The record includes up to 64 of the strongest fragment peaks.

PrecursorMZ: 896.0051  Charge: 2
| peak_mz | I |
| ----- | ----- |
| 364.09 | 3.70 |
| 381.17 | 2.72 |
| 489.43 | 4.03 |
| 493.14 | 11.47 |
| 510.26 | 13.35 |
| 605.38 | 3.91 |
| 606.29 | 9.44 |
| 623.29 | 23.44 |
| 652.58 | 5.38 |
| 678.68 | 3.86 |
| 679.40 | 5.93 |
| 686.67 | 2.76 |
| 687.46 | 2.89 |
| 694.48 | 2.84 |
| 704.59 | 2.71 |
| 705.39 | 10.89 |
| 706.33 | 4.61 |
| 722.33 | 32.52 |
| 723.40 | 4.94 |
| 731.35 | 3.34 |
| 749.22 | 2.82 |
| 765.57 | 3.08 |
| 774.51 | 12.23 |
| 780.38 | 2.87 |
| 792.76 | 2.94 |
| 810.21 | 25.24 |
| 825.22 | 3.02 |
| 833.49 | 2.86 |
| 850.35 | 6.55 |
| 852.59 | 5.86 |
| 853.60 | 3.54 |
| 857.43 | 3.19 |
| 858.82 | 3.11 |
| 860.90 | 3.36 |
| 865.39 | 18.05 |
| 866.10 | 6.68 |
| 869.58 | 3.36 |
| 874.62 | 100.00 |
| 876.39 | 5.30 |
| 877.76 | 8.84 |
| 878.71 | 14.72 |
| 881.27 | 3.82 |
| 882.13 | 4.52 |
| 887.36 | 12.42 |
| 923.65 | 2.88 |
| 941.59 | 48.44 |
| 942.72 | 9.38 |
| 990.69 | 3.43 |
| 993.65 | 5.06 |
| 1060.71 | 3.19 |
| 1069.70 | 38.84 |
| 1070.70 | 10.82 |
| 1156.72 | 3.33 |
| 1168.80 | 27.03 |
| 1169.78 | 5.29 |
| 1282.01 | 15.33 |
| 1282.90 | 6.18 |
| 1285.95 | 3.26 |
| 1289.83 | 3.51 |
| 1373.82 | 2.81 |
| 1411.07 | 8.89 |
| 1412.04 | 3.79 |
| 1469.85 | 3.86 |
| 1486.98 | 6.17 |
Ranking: {"(+43.01)-EAHELVKPILEAISAK": "85%"}
Precursor mass error: +1.0 ppm
Explained intensity: 59%
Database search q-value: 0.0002
Protein match: 6-phosphogluconate dehydrogenase, NADP(+)-dependent, decarboxylating (gndA, P80859)
Residues: 147-162
Taxon: Bacillus subtilis
Stretches of unproven order: P8-I9, L10-E11, S14-K16
Peak annotations:
ion	m/z
y9	941.59
y10	1069.70
b6	722.33
y11	1168.80
y15^2	810.21
b5	623.29
y12	1282.01
b4	510.26
precursor-H2O^2	887.36
y14^2	774.51
b6-NH3	705.39
y10 iso1	1070.70
b5-NH3	606.29
y9 iso1	942.72
y13	1411.07
b7	850.35
y12 iso1	1282.90
b13	1486.98
y11 iso1	1169.78
b6 iso1	723.40
b6-NH3 iso1	706.33
y5	489.43
b5-H2O	605.38
b13-NH3	1469.85
y13 iso1	1412.04
y7	731.35
b10-NH3	1156.72
b9	1060.71
y9-H2O	923.65
b7-NH3	833.49
a6	694.48
b12	1373.82
b3	381.17

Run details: Taxonomy: Bacillus subtilis subsp. subtilis str. 168. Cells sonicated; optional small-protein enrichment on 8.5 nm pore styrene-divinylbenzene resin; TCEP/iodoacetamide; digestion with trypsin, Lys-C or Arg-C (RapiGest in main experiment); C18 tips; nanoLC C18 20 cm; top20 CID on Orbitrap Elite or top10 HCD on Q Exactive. The sample: strain: 168 trp+; material: cells; extract: Lys-C digest; method: LTQ Orbitrap Elite, CID. Digestion: trypsin. How were the ions fragmented? By CID. Fragments were measured at unit resolution, so match them within 0.5 m/z.